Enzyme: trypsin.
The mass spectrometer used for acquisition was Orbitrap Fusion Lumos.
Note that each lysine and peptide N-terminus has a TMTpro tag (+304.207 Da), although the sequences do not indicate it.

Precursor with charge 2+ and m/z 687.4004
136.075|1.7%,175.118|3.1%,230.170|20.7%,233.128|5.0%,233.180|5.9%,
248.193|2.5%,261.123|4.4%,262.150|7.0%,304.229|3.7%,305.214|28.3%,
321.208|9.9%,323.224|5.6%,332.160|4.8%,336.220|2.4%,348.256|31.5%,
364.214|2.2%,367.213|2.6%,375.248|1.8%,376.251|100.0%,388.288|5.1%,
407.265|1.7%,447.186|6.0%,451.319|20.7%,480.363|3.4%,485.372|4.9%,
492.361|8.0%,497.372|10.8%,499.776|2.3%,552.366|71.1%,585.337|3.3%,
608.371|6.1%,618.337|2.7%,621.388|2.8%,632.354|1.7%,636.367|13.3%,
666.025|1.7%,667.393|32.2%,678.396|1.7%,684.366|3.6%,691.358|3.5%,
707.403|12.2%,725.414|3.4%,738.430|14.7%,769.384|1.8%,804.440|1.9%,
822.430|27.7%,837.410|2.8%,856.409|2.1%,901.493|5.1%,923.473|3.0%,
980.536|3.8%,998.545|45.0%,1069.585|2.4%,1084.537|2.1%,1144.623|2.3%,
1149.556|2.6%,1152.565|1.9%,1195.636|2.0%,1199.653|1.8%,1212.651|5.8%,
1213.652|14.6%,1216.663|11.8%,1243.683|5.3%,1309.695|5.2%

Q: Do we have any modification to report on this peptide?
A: Yes, this peptide has deamidation on N5.

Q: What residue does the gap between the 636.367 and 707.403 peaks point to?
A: Taking the difference yields 71.036, in agreement with alanine (A), residue mass 71.037.

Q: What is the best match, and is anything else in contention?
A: APYAN[Deamidated]TK
Match probability: 99%

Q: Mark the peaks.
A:
- 451.319: y1
- 552.366: y2
- 667.393: y3
- 738.430: y4
- 901.493: y5
- 998.545: y6
- 499.776: y6++
- 376.251: b1
- 636.367: b3
- 707.403: b4
- 822.430: b5
- 923.473: b6
- 980.536: y6-H2O
- 348.256: a1
- 608.371: a3
- 678.396: p-H2O++
- 233.128: internal-PY-CO
- 261.123: internal-PY
- 332.160: internal-PYA
- 447.186: internal-PYAN[Deamidated]
- 136.075: immonium Y
- 305.214: whole tag

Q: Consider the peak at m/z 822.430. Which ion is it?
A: m/z 822.430 is due to b5, that is, the first 5 residues (APYAN), charge 1+.

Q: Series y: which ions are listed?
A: y1, y2, y3, y4, y5 and y6.

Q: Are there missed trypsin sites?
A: Zero missed sites.